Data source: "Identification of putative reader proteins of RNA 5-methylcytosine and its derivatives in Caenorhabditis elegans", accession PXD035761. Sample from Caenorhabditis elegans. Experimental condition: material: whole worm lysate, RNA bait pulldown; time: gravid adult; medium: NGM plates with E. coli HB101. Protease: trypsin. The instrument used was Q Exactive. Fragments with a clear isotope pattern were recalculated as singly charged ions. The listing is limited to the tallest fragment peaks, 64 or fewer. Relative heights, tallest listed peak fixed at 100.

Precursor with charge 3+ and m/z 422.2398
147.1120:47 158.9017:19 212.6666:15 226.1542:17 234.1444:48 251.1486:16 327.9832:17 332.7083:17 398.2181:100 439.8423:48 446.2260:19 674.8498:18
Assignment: HLFPVPKPDSK
Chance of being right: 99%
PTMs: none; Chemical formula: C60H93N15O15; Error: +0.0 ppm; Matched intensity: 65%; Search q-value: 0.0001; Neutral mass: 1263.698 Da
Ions assigned:
* 147.1120 = y1
* 226.1542 = int(PK)
* 234.1444 = y2
* 251.1486 = b2
* 398.2181 = b3
* 446.2260 = y4